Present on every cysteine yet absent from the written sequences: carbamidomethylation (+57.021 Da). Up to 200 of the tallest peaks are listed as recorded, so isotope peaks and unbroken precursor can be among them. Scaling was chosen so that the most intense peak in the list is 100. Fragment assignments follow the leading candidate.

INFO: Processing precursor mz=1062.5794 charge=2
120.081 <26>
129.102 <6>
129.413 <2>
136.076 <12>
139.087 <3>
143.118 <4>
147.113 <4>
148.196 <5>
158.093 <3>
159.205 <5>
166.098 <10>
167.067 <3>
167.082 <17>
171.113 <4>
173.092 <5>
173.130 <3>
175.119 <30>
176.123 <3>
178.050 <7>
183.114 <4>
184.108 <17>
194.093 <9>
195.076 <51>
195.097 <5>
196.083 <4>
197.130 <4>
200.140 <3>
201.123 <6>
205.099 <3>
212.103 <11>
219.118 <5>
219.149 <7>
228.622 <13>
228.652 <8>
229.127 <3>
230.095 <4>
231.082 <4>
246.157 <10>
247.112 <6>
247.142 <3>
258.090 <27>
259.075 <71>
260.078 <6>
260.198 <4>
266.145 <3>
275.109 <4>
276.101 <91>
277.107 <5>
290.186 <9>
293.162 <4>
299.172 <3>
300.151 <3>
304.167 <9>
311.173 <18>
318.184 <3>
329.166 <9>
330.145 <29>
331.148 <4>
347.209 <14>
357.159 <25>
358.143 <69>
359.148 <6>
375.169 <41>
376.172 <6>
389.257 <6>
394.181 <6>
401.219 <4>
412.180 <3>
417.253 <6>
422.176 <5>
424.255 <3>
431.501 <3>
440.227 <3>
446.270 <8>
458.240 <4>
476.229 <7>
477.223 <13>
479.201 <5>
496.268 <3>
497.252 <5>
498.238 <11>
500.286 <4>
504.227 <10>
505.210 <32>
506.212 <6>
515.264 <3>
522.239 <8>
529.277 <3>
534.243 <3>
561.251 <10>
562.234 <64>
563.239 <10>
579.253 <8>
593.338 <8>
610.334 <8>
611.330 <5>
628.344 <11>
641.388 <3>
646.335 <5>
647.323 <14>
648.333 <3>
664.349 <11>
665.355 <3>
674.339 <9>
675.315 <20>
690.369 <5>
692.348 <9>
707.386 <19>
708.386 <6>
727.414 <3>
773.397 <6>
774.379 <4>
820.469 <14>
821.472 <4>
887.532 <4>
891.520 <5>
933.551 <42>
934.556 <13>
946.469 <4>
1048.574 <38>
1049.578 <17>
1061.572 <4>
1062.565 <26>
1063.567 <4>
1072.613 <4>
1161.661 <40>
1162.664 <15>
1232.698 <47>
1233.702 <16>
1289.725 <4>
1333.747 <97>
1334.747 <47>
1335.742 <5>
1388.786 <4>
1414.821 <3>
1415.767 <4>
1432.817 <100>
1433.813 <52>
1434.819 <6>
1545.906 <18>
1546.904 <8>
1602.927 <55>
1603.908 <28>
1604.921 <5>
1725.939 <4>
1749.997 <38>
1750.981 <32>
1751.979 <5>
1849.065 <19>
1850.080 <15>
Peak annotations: 175.119 (y1), 246.157 (y2), 347.209 (y3), 446.270 (y4), 593.338 (y5), 707.386 (y6), 820.469 (y7), 933.551 (y8), 1048.574 (y9), 1161.661 (y10), 1232.698 (y11), 1333.747 (y12), 1432.817 (y13), 1545.906 (y14), 1602.927 (y15), 1749.997 (y16), 1849.065 (y17), 276.101 (b2), 375.169 (b3), 522.239 (b4), 579.253 (b5), 692.348 (b6), 158.093 (y1-17), 229.127 (y2-17), 690.369 (y6-17), 1414.821 (y13-18), 1415.767 (y13-17), 212.103 (b2-64), 258.090 (b2-18), 259.075 (b2-17), 311.173 (b3-64), 357.159 (b3-18), 358.143 (b3-17), 458.240 (b4-64), 504.227 (b4-18), 505.210 (b4-17), 515.264 (b5-64), 561.251 (b5-18), 562.234 (b5-17), 628.344 (b6-64), 674.339 (b6-18), 675.315 (b6-17), 727.414 (b7-64), 773.397 (b7-18), 774.379 (b7-17), 946.469 (b9-17), 664.349 (a6), 143.118 (GI-28 internal), 171.113 (GI internal), 173.092 (TA internal), 173.130 (VT-28 internal), 183.114 (VT-18 internal), 201.123 (VT internal), 205.099 (FG internal), 219.118 (M[+15.9949]V-28 internal), 219.149 (VF-28 internal), 247.112 (M[+15.9949]V internal), 247.142 (VF internal), 304.167 (VFG internal), 394.181 (M[+15.9949]VF internal), 417.253 (VFGI internal), 120.081 (imm. F), 176.123 (y1 iso1), 260.078 (b2-17 iso1), 277.107 (b2 iso1), 359.148 (b3-17 iso1), 376.172 (b3 iso1), 506.212 (b4-17 iso1), 563.239 (b5-17 iso1), 665.355 (a6 iso1), 708.386 (y6 iso1), 821.472 (y7 iso1), 934.556 (y8 iso1), 1049.578 (y9 iso1), 1162.664 (y10 iso1), 1233.702 (y11 iso1), 1334.747 (y12 iso1), 1335.742 (y12 iso2), 1433.813 (y13 iso1), 1434.819 (y13 iso2), 1546.904 (y14 iso1), 1850.080 (y17 iso1)
Leading candidate: QM[+15.9949]VFGIVTAIDLLNFVTAR 99%
Chemical formula: C97H158N24O27S | Monoisotopic mass: 2123.1449 Da | Error: -0.3 ppm | Bonds covered: 17 of 18 | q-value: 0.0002 | Protein match: Cystathionine beta-synthase (CBS, A0A8V0Y6C9) | Location: 555-573 | Stretches of unproven order: Q1-M2

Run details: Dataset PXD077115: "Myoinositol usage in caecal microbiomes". Derived from Gallus gallus. The study asks how gut bacteria of laying hens use myo-inositol, using anaerobic enrichment cultures from ileal and caecal digesta of three hens grown in minimal medium without myo-inositol, with unlabelled myo-inositol or with 13C-labelled myo-inositol. Cultures were sampled over a 36 h time course for metaproteomics with protein stable-isotope probing and 13C-NMR metabolomics. Conditions of this sample: material: enrichment culture cell pellet from caecal digesta; treatment: 13C-labelled myo-inositol, 1 mM; dose: 1 mM; time: 8 hour incubation; medium: anaerobic minimal medium, 39 °C. The protease used was trypsin. The peptide ions were fragmented by HCD; the mass spectrometer was Q Exactive HF.